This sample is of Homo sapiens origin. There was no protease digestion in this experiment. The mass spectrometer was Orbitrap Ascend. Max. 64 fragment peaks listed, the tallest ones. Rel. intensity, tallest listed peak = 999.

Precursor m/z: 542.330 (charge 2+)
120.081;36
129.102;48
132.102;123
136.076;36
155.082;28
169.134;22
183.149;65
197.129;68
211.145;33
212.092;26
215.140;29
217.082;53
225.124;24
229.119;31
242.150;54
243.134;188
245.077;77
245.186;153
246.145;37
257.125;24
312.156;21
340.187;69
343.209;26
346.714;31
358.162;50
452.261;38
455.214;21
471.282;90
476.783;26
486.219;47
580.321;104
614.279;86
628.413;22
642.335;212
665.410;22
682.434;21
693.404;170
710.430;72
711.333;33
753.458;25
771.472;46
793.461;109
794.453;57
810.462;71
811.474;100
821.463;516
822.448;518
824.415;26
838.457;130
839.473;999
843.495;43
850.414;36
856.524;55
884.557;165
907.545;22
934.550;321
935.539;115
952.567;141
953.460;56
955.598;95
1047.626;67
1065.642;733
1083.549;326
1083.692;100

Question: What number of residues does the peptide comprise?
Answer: The peptide is 10 residues long.

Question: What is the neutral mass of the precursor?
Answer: Result 1082.645 Da; calc: (m/z − 1.00728) × 2.

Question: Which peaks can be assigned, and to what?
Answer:
132.102: y1
215.140: internal LE-CO
225.124: internal LE-H2O
242.150: internal AGL
243.134: internal LE
245.186: y2
346.714: b7-H2O(2+)
452.261: b4-NH3
476.783: b9(2+)
580.321: b6-NH3
682.434: a7
693.404: b7-NH3
710.430: b7
753.458: y7-H2O
771.472: y7
811.474: a8
821.463: b8-H2O
822.448: b8-NH3
839.473: b8
884.557: y8
934.550: b9-H2O
935.539: b9-NH3
955.598: y9

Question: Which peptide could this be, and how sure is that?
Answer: QAIRAGLELL (confidence 0.99)
Likely also present: DELQQPLEL (2+, m/z 542.78): b2 245.077, b3 358.162, y4 471.282, b4 486.219, b5 614.279, b6 711.333, b7 824.415, b8 953.460